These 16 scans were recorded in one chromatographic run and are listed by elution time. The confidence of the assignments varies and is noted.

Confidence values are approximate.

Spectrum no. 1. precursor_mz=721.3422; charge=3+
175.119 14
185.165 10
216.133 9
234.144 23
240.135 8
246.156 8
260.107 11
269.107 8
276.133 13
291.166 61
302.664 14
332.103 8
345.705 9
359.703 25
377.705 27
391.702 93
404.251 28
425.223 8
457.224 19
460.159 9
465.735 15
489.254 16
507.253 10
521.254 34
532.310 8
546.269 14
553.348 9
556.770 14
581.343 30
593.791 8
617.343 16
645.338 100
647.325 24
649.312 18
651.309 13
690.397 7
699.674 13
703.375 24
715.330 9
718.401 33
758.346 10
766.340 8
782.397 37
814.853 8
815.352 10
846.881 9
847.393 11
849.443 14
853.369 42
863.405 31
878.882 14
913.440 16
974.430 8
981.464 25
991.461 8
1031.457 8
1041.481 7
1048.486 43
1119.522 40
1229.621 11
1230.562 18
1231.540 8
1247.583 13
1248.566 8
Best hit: M[Oxidation]RELVHMQAGQC[Carbamidomethyl]GNQIGSK at M+2
ID confidence: secure, 99%
Peak annotations:
216.133  y2-18
234.144  y2
260.107  int. MQ
269.107  int. HM
291.166  y3
332.103  int. C[Carbamidomethyl]GN
391.702  b6^2+
404.251  y4
457.224  b7^2+
460.159  int. QC[Carbamidomethyl]GN
521.254  b8^2+
532.310  y5
546.269  b4
556.770  b9^2+
581.343  b5-64
617.343  a5
645.338  b5
649.312  b11^2+
703.375  y7
718.401  b6-64
758.346  y14^2+
782.397  b6
814.853  b14^2+
815.352  b14^2+ isotope
849.443  b7-64
863.405  y8
878.882  b15^2+
913.440  b7
974.430  y9-17
991.461  y9
1031.457  y10-17
1048.486  y10
1119.522  y11
1230.562  y12-17
1247.583  y12

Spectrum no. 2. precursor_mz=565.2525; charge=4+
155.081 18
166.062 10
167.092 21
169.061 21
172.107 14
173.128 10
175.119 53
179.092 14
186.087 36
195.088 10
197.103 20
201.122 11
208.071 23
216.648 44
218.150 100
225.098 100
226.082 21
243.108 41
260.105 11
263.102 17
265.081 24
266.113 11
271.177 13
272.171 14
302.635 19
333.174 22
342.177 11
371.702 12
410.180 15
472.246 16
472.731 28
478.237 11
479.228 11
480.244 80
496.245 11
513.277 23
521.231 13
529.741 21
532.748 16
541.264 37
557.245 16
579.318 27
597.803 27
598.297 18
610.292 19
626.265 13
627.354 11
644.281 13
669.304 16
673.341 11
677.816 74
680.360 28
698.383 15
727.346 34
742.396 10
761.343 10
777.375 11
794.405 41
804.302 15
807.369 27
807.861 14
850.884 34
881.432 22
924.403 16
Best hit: SHGQFSC[Carbamidomethyl]VC[Carbamidomethyl]LHSDRNPAER at M+1
ID confidence: probable, 90%
Peak annotations:
175.119  y1
197.103  a2
225.098  b2
371.702  y6^2+
410.180  b4
472.246  y4
472.731  y8^2+
532.748  y9-17^2+
541.264  y9^2+
557.245  b5
597.803  y10^2+
626.265  b6-18
644.281  b6
669.304  y11-17^2+
677.816  y11^2+
727.346  y12^2+
742.396  y6
804.302  b7
807.369  y13^2+
850.884  y14^2+
924.403  y15^2+

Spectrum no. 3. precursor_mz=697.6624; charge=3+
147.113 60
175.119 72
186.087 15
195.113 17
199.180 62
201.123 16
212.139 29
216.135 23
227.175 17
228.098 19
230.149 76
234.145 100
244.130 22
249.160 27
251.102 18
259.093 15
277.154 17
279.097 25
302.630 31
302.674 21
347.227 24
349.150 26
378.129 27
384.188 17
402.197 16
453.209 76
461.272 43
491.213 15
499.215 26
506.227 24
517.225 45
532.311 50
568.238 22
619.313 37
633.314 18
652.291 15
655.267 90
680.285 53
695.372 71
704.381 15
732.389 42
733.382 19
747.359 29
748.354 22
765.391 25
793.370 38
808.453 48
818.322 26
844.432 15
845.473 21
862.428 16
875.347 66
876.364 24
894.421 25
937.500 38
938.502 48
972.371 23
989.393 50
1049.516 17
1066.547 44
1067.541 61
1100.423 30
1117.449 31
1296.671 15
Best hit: IIKDDFLQQNGYSDYDR at M+1
ID confidence: uncertain, 55%
Close rivals: IIKDDFLQ[Deamidated]QNGYSDYDR (outside chance, 30%)
Either deamidation, or the instrument picked a heavier isotope.
Peak annotations (first sequence):
175.119  y1
199.180  a2
227.175  b2
378.129  int. DDF
453.209  y3
491.213  int. DDFL
568.238  y4
655.267  y5
732.389  b6
818.322  y6
845.473  b7
875.347  y7
972.371  y8-17
989.393  y8
1100.423  y9-17
1117.449  y9

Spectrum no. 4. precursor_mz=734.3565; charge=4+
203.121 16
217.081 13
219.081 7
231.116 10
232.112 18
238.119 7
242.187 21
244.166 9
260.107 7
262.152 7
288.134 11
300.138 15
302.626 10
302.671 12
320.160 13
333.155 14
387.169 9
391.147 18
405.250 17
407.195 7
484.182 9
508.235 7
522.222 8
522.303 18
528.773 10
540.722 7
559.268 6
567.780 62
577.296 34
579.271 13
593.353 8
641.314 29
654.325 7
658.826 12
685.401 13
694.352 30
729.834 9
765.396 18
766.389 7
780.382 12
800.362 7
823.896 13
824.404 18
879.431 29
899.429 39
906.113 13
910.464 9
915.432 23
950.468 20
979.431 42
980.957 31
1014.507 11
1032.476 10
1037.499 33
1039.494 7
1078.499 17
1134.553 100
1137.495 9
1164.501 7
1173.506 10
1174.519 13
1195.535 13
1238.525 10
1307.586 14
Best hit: SENYDRPPVDLSGWYPPGHGDVYRR at M+2
ID confidence: probable, 85%
Close rivals: other (outside chance, 15%)
Peak annotations:
217.081  b2
528.773  y9^2+
577.296  y10^2+
593.353  y4
658.826  y11^2+
765.396  y6
780.382  y13^2+
800.362  b14-17^2+
823.896  y14^2+
824.404  y14^2+ isotope
906.113  y23^3+
1039.494  y9-17
1173.506  b10
1174.519  b10 isotope

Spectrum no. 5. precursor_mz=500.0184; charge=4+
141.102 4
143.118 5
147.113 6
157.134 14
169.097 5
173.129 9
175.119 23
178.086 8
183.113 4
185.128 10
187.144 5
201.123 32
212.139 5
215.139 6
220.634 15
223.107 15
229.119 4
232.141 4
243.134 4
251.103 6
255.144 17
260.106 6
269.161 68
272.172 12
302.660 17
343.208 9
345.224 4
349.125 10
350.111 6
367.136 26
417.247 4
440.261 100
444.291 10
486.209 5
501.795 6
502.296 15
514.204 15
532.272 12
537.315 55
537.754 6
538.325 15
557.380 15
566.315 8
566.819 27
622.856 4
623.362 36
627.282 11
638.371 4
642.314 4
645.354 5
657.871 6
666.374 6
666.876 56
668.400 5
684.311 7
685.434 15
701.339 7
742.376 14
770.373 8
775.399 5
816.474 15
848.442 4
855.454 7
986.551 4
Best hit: DNHFLGKFDLTGIPPAPR at M+2
ID confidence: secure, 99%
Peak annotations:
141.102  int. PA-28
169.097  int. PA
175.119  y1
187.144  int. LT-28
201.123  int. DL-28
215.139  int. LT
220.634  y4^2+
229.119  int. DL
255.144  y2-17
269.161  y5^2+
272.172  y2
343.208  y3
349.125  b3-18
350.111  b3-17
367.136  b3
440.261  y4
486.209  a4
514.204  b4
537.315  y5
537.754  b9^2+
627.282  b5
684.311  b6

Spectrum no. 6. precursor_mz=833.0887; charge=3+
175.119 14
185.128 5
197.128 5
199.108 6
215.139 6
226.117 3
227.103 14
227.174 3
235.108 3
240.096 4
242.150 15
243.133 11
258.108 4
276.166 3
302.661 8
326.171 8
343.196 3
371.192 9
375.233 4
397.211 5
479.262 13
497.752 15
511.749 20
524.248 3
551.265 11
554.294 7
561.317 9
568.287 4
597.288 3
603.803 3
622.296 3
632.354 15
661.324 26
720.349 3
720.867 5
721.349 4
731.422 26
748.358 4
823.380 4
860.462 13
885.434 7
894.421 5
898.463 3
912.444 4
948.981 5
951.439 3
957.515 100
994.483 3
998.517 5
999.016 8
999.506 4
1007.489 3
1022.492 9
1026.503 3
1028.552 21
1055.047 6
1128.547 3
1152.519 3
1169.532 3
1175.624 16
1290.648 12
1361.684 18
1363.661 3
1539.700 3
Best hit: GALEQEKEHIADFAPEVAWVTR at M+1
ID confidence: secure, 99%
Peak annotations:
175.119  y1
185.128  int. AL
199.108  int. PE-28
215.139  int. LE-28
227.103  int. PE
240.096  int. EQ-18
242.150  b3
243.133  int. LE
258.108  int. EQ
276.166  y2
326.171  int. PEV
343.196  a4
371.192  b4
375.233  y3
397.211  int. APEV
479.262  y8^2+
511.749  b9^2+
524.248  int. EKEH
561.317  y4
568.287  b10^2+
603.803  b11^2+
632.354  y5
661.324  b12^2+
731.422  y6
860.462  y7
885.434  b8
957.515  y8
999.506  y17^2+
1022.492  b9
1028.552  y9
1175.624  y10
1290.648  y11
1361.684  y12

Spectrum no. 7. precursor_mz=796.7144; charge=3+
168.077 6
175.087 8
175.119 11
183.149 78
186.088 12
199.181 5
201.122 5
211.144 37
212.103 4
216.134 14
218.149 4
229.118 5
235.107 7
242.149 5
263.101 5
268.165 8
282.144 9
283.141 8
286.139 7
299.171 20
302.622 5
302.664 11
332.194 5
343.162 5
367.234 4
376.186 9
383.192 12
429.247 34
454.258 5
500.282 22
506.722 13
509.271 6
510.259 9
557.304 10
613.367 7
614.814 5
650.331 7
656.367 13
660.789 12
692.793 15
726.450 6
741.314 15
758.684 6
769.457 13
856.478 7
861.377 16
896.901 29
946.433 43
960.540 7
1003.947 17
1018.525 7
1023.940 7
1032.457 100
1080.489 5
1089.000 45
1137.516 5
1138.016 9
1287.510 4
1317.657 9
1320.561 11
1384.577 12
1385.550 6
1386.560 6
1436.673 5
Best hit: LPIGDVATQFFADRDMFC[Carbamidomethyl]AGR at M+1
ID confidence: secure, 99%
Peak annotations:
175.119  y1
183.149  a2
211.144  b2
268.165  int. PIG
286.139  int. IGD
343.162  int. GDVA
383.192  int. PIGD
506.722  y8^2+
741.314  y6
758.684  y20^3+
861.377  y14^2+
896.901  y15^2+
946.433  y16^2+
1003.947  y17^2+
1023.940  y18-17^2+
1032.457  y18^2+
1080.489  y19-17^2+
1089.000  y19^2+
1137.516  y20^2+
1138.016  y20^2+ isotope

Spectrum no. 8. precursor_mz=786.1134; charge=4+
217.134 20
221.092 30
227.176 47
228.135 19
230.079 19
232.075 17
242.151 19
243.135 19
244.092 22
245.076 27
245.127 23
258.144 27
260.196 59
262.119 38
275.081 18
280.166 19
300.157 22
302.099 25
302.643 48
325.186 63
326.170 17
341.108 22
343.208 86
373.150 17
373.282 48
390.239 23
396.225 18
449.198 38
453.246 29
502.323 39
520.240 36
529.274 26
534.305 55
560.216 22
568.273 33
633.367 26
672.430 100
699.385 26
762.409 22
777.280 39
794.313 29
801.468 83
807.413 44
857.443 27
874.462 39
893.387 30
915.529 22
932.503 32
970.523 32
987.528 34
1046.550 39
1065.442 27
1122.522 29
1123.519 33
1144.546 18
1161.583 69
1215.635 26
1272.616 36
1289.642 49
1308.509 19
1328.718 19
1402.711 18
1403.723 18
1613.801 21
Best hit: YGLDAC[Carbamidomethyl]NVGDEGGFAPNIQDNMEGLELLK at M+2
ID confidence: secure, 98%
Peak annotations:
221.092  b2
227.176  int. LL
228.135  int. NI
230.079  int. DN
232.075  int. AC[Carbamidomethyl]
242.151  int. IQ
243.135  int. LE
244.092  int. QD
245.076  int. DE
260.196  y2
262.119  int. GGF
275.081  int. C[Carbamidomethyl]N
300.157  int. LDA
302.099  int. GDE
325.186  int. PNI
373.282  y3
396.225  int. APNI
449.198  b4
453.246  int. PNIQ
502.323  y4
520.240  b5
568.273  int. PNIQD
672.430  y6
777.280  b7-17
794.313  b7
801.468  y7
807.413  y14^2+
893.387  b8
932.503  y8
1046.550  y9
1065.442  b10
1144.546  y10-17
1161.583  y10
1272.616  y11-17
1289.642  y11
1308.509  b13
1402.711  y12
1403.723  y12 isotope
1613.801  y14

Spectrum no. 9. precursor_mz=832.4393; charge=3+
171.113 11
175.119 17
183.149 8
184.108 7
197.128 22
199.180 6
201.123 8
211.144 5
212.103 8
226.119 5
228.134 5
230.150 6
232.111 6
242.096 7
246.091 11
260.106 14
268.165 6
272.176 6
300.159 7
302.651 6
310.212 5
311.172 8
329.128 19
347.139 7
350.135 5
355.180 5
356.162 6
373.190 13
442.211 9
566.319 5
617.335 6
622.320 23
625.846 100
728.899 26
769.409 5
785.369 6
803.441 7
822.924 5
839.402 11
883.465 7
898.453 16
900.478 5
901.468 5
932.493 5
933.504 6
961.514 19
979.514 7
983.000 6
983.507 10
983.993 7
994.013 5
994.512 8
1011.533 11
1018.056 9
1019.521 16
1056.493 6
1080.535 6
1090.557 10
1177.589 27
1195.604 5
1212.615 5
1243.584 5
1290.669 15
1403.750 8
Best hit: NMTLIGVVGMLDPPRPEVAESIR at M+1
ID confidence: probable, 90%
Peak annotations:
175.119  y1
246.091  b2
329.128  b3-18
347.139  b3
442.211  b4-18
617.335  y11-17^2+
625.846  y11^2+
883.465  y16^2+
900.478  y8
961.514  y18^2+
1018.056  y19^2+

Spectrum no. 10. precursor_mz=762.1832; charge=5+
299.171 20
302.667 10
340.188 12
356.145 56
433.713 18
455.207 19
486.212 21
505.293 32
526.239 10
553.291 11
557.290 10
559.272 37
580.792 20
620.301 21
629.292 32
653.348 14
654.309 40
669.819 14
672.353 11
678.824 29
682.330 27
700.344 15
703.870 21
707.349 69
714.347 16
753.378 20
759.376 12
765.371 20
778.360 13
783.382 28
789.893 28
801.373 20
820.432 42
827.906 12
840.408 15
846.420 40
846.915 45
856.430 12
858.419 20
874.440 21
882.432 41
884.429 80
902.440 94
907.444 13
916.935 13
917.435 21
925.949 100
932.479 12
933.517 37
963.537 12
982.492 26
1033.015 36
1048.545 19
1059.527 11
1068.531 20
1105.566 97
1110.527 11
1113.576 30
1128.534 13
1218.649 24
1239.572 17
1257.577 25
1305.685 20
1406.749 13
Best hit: EMSRPVTTP[Oxidation]EEVAQVATISANGDTSIGDLISDAMKR at M+1
ID confidence: probable, 90%
Peak annotations:
299.171  int. VAQ
486.212  b4-18
505.293  y4
553.291  y10^2+
653.348  y12^2+
672.353  a6
682.330  b6-18
700.344  b6
703.870  y13^2+
707.349  y6
783.382  b7-18
789.893  y15^2+
820.432  y7
846.915  y16^2+
874.440  a8
882.432  y17^2+
884.429  b8-18
902.440  b8
916.935  y18-18^2+
917.435  y18-17^2+
925.949  y18^2+
933.517  y8
982.492  y19^2+
1033.015  y20^2+
1048.545  y9
1059.527  y21-18^2+
1068.531  y21^2+
1105.566  y10
1218.649  y11
1305.685  y12

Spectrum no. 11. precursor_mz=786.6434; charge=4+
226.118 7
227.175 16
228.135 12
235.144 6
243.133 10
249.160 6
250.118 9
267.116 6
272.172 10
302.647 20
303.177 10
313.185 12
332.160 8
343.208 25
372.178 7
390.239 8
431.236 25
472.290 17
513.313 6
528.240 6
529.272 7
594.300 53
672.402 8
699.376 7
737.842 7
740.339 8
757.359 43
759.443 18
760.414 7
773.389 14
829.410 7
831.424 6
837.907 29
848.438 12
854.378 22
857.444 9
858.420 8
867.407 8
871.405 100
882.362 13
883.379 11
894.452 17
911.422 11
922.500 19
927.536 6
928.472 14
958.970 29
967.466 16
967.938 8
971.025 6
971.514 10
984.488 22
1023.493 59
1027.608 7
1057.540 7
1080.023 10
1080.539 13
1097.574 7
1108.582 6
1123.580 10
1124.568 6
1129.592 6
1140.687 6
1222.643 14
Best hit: LAQMC[Carbamidomethyl]GLHIVVHADELEELINYYQQR at M+1
ID confidence: secure, 99%
Peak annotations:
227.175  int. LI
228.135  int. IN
243.133  int. EL
303.177  y2
313.185  b3
372.178  int. ELE
431.236  y3
594.300  y4
740.339  y5-17
757.359  y5
773.389  b14^2+
837.907  b15^2+
854.378  y6-17
871.405  y6
894.452  b16^2+
911.422  b8
958.970  b17^2+
967.466  y7-17
984.488  y7
1023.493  b18^2+
1080.539  y8-17
1097.574  y8
1123.580  b10
1222.643  b11

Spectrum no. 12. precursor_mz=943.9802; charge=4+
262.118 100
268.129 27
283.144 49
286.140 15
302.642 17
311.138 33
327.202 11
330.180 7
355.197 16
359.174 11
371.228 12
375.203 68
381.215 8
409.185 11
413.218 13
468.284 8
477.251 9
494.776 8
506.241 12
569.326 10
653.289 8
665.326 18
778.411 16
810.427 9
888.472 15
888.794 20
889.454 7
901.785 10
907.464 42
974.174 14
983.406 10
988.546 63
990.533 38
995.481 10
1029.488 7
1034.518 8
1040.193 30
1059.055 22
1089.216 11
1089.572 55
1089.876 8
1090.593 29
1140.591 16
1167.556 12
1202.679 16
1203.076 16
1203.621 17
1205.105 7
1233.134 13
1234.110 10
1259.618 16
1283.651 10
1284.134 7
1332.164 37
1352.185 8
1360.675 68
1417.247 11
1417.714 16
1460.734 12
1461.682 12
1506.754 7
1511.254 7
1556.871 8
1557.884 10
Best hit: FNLMFPTSIGPTGQYHGFLRPETAQGIFVNFQR at M+2
ID confidence: secure, 99%
Peak annotations:
262.118  b2
268.129  int. PTS-18
286.140  int. PTS
355.197  int. SIGP
359.174  int. NLM
375.203  b3
506.241  b4
810.427  y6
888.472  y15^2+
907.464  y24^3+
974.174  y26^3+
990.533  y17^2+
1034.518  b9-17
1040.193  y28^3+
1059.055  y18^2+
1089.216  y29^3+
1140.591  y19^2+
1233.134  y21^2+
1283.651  y22^2+
1332.164  b24^2+
1352.185  y24-17^2+
1360.675  y24^2+
1417.247  y25^2+
1460.734  y26^2+
1506.754  y13
1511.254  y27^2+

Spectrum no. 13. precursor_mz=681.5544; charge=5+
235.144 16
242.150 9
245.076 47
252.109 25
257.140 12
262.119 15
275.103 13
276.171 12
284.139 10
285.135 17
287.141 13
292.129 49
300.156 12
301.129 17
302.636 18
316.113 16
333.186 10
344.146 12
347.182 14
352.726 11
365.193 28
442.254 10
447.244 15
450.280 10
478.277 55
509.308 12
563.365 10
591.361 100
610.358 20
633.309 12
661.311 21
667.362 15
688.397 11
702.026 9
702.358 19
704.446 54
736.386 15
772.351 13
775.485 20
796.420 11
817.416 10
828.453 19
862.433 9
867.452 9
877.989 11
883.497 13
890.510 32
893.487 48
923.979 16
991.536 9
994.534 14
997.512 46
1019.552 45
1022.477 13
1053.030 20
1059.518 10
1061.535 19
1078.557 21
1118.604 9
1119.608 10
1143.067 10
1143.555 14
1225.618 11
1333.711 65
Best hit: HNLILLADEVYQFNVYHPEITPWTSFKK at M+1
ID confidence: probable, 90%
Close rivals: HNLILLADEVYQ[Deamidated]FNVYHPEITPWTSFKK (outside chance, 5%)
Either deamidation, or the instrument picked a heavier isotope.
Peak annotations (first sequence):
245.076  int. DE
252.109  b2
262.119  int. FN
276.171  int. FK
284.139  int. PW
292.129  int. YQ
300.156  int. LAD
301.129  int. YH
316.113  int. ADE
344.146  int. DEV
347.182  b3-18
352.726  b6^2+
365.193  b3
447.244  y7^2+
450.280  a4
478.277  b4
509.308  y4
563.365  a5
591.361  b5
610.358  y5
667.362  y11^2+
704.446  b6
775.485  b7
817.416  y13^2+
890.510  b8
893.487  y7
923.979  y15^2+
994.534  y8
997.512  y16^2+
1019.552  b9
1053.030  y17-17^2+
1061.535  y17^2+
1143.067  y18^2+
1333.711  y11

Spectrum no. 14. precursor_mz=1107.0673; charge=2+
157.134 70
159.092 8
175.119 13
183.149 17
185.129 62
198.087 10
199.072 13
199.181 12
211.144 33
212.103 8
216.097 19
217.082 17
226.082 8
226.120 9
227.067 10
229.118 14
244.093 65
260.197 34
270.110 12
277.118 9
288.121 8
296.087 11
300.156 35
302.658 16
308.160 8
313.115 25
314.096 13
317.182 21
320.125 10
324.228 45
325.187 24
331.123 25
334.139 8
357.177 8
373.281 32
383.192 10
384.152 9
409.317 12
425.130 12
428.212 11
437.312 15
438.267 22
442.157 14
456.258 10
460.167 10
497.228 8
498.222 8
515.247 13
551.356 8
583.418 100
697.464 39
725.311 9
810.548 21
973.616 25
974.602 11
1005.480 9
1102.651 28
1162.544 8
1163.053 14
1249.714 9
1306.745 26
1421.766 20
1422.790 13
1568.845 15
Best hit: AIDQSEFDGFEYLNPLLIK at M+1
ID confidence: secure, 99%
Peak annotations:
157.134  a2
183.149  int. PL-28
185.129  b2
198.087  int. QS-18
199.072  int. SE-18
211.144  int. PL
212.103  int. NP
216.097  int. QS
217.082  int. SE
229.118  int. ID
244.093  int. DQ
260.197  y2
277.118  int. EF
300.156  b3
313.115  int. DQS-18
320.125  int. FDG
324.228  int. PLL
325.187  int. LNP
331.123  int. DQS
334.139  int. GFE
357.177  int. IDQ
373.281  y3
428.212  b4
437.312  int. PLLI
460.167  int. DQSE
498.222  b5-17
515.247  b5
583.418  y5
697.464  y6
810.548  y7
973.616  y8
1102.651  y9
1249.714  y10
1306.745  y11
1421.766  y12
1568.845  y13

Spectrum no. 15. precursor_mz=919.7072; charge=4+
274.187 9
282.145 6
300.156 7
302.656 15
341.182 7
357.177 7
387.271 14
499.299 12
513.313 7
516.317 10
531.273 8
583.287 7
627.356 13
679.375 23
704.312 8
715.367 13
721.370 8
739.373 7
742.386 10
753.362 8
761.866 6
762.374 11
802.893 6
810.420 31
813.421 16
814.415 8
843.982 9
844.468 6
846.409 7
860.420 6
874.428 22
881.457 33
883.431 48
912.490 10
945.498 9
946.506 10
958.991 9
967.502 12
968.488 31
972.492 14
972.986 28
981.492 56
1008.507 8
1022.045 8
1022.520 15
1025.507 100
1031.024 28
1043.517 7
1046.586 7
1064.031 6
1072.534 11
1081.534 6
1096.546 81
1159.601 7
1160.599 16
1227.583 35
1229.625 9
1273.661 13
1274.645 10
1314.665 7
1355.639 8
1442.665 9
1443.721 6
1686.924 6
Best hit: QLDKEAFYGYVHAVSGPVVTASQMAGSAMYELVR at M+1
ID confidence: secure, 99%
Peak annotations:
274.187  y2
341.182  int. VSGP
357.177  b3
387.271  y3
516.317  y4
679.375  y5
721.370  b20^3+
753.362  b13-17^2+
761.866  b13^2+
762.374  b13^2+ isotope
802.893  b14-17^2+
810.420  y6
814.415  b7-18
846.409  b15-17^2+
860.420  b24^3+
874.428  b16-18^2+
881.457  y7
883.431  b16^2+
968.488  y8
972.492  b18-18^2+
972.986  b18-17^2+
981.492  b18^2+
1022.520  b19-17^2+
1025.507  y9
1031.024  b19^2+
1072.534  b20-18^2+
1096.546  y10
1227.583  y11
1355.639  y12
1442.665  y13

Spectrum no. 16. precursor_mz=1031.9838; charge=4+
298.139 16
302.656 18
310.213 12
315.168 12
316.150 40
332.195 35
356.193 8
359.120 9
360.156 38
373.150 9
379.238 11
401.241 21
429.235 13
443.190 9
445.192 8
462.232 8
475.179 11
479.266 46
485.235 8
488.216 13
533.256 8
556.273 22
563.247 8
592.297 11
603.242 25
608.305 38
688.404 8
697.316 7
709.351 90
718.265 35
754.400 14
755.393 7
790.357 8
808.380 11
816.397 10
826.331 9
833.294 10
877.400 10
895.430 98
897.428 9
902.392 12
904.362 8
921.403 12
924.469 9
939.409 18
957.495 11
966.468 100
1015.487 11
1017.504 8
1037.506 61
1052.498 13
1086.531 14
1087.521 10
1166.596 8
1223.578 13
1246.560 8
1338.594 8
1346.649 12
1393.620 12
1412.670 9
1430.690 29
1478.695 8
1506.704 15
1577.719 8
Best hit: LSDIYSEMISKYPIVSIEDPFDQDDWAAWTEFNAK at M+1
ID confidence: probable, 85%
Close rivals: other (outside chance, 15%)
Peak annotations:
298.139  b3-18
310.213  int. PIV
315.168  y3-17
316.150  b3
332.195  y3
359.120  int. DQD
360.156  int. DPF
373.150  int. DWA
401.241  a4
429.235  b4
445.192  int. SIED
462.232  y4-17
475.179  int. DPFD
479.266  y4
488.216  int. PFDQ
592.297  b5
603.242  int. PFDQD
608.305  y5
709.351  y6
718.265  int. PFDQDD
790.357  b7-18
808.380  b7
895.430  y7
921.403  b8-18
939.409  b8
966.468  y8
1037.506  y9
1052.498  b9
1223.578  y10
1412.670  b12-18
1430.690  b12

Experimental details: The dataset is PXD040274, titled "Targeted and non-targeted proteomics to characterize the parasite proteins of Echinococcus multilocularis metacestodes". In terms of species, the sample is from Echinococcus multilocularis. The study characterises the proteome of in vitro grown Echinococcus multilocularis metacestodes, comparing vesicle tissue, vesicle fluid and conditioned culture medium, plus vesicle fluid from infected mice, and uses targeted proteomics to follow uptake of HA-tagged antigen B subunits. Vesicle tissue lysed in 8 M urea, reduced, alkylated, short SDS-PAGE, lane cut into five slices, in-gel trypsin digestion; nanoLC C18 40-min gradient on Q Exactive, data-dependent top-10 label-free acquisition. Sample details: material: metacestode vesicle tissue; method: nanoLC C18, Q Exactive, data-dependent label-free. The protein sample was treated with trypsin for digestion. The spectra were recorded with HCD fragmentation.